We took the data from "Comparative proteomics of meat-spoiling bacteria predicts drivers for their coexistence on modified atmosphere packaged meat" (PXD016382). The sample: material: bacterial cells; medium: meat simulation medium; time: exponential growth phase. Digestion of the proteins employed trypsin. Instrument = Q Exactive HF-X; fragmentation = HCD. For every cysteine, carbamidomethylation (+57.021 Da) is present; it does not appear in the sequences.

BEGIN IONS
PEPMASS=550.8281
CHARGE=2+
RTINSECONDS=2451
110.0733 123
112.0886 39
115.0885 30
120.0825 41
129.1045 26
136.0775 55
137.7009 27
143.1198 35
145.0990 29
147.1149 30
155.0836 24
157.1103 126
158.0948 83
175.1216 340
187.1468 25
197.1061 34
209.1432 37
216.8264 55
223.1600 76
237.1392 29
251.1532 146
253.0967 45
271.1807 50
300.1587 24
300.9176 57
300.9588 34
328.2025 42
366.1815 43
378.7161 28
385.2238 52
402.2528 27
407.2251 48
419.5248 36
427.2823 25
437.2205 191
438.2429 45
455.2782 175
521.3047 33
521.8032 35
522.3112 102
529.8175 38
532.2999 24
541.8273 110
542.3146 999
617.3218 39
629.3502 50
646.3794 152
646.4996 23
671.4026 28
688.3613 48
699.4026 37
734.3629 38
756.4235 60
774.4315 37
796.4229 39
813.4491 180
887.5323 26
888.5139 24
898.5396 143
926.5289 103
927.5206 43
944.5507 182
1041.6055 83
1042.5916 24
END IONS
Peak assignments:
m/z 175.1216: y1 +R
m/z 402.2528: y4 +GGI
m/z 646.3794: y6 +PF
m/z 774.4315: y7 +Q
m/z 887.5323: y8 +L
m/z 944.5507: y9 +G
m/z 455.2782: b4
m/z 699.4026: b6 +PF
m/z 756.4235: b7 +G
m/z 378.7161: b7^2+
m/z 813.4491: b8 +G
m/z 407.2251: b8^2+
m/z 926.5289: b9 +I
m/z 157.1103: y1-18
m/z 158.0948: y1-17
m/z 271.1807: y2-17
m/z 328.2025: y3-17
m/z 385.2238: y4-17
m/z 532.2999: y5-17
m/z 629.3502: y6-17
m/z 927.5206: y9-17
m/z 197.1061: b2-17
m/z 796.4229: b8-17
m/z 427.2823: a4
m/z 671.4026: a6
m/z 898.5396: a9
m/z 541.8273: parent-18^2+
m/z 542.3146: parent-17^2+
m/z 112.0886: Imm-R-17
m/z 120.0825: Imm-F
Shortlist:
1. RGLQPFGGIR	0.99
Error: +15.1 ppm
Intensity explained: 66%
Cleavages seen: 8 of 9
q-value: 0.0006
Measured neutral mass: 1099.642 Da